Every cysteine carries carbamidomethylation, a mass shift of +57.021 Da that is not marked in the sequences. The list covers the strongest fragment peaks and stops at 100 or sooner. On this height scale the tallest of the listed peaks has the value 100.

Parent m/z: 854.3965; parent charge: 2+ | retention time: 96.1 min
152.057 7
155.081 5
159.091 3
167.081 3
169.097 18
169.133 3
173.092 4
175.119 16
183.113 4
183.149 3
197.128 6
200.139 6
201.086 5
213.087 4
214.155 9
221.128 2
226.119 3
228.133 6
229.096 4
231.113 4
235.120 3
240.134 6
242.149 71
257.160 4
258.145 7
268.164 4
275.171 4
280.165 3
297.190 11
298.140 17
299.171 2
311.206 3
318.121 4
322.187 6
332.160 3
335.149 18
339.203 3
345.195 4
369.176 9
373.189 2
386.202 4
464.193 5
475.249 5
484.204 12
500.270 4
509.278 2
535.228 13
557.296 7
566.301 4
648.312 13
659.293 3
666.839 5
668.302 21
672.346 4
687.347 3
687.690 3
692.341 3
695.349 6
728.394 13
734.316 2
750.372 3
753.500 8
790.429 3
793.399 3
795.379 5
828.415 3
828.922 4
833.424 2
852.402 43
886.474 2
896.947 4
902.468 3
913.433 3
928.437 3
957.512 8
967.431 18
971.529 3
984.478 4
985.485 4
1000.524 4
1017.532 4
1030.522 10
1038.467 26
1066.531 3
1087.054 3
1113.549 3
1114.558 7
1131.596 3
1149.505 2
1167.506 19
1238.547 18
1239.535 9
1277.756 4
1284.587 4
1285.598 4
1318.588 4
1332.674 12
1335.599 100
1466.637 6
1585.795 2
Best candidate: AGIMPAEADGFIAECR (99%)
Elemental formula: C72H114N20O24S2
Matched intensity: 60%
Bond coverage: 13 of 15
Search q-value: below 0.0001
Species: Ruegeria pomeroyi
Measured neutral mass: 1706.778 Da
Peak identities: 169.097 is int(PA), 173.092 is int(AE-CO), 175.119 is y1+, 201.086 is int(AE), 214.155 is a3+, 242.149 is b3+, 298.140 is int(PAE), 318.121 is y2-NH3+, 335.149 is y2+, 345.195 is a4+, 369.176 is int(PAEA), 373.189 is b4+, 464.193 is y3+, 484.204 is int(PAEAD), 535.228 is y4+, 648.312 is y5+, 659.293 is y12-H2O++, 668.302 is y12++, 795.379 is y6+, 852.402 is y7+, 967.431 is y8+, 1038.467 is y9+, 1149.505 is y10-H2O+, 1167.506 is y10+, 1238.547 is y11+, 1335.599 is y12+, 1466.637 is y13+

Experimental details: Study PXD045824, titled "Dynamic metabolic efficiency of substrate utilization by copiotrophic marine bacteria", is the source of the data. The study's record names Alteromonas macleodii and Ruegeria pomeroyi DSS-3. Sample details: strain: DSS-3; material: cells; medium: glucose + acetate. Proteins were cut into peptides with trypsin. For these measurements the instrument was Orbitrap Fusion.